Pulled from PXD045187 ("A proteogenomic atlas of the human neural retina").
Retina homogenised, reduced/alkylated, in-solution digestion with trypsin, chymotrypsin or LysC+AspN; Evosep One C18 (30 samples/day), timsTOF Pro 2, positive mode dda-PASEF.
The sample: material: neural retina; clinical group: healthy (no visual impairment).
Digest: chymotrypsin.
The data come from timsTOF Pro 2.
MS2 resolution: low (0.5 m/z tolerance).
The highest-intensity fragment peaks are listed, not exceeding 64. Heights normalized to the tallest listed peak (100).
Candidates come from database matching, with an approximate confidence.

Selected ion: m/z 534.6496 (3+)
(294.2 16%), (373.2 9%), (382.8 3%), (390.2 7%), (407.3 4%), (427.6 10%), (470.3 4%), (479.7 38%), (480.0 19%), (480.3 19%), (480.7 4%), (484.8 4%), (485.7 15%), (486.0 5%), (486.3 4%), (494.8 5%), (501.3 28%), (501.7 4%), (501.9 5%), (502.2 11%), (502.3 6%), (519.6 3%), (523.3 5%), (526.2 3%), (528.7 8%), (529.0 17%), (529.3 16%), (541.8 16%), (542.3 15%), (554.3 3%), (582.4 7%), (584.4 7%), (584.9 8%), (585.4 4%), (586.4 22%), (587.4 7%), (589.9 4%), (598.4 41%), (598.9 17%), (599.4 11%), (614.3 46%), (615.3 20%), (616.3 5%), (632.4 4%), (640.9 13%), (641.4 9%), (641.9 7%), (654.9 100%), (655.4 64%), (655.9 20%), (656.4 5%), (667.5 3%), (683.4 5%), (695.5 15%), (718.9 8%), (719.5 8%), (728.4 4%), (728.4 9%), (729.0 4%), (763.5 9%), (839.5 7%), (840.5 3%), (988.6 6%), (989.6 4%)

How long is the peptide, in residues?
A total of 13 residues.

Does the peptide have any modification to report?
No, none.

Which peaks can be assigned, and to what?
294.2,y2
407.3,y3
763.5,y6
988.6,y8
494.8,y8++
373.2,b3
501.3,b4
614.3,b5
839.5,b7
541.8,b9++
598.4,b10++
654.9,b11++
718.9,b12++
479.7,b12+++
390.2,y3-NH3
586.4,a5
529.0,precursor-H2O+++
840.5,b7 13C
989.6,y8 13C

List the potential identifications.
RSEQLPKKDIIKF [99%]

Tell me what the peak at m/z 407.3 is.
m/z 407.3 is due to y3, that is, the last 3 residues (IKF), charge 1+.

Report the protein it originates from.
Peptidyl-prolyl cis-trans isomerase FKBP3 (FKBP3, Q00688), residues 16 to 28.

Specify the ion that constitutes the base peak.
The ion observed at m/z 654.9 is b11++. It represents the first 11 residues (RSEQLPKKDII), charge 2+.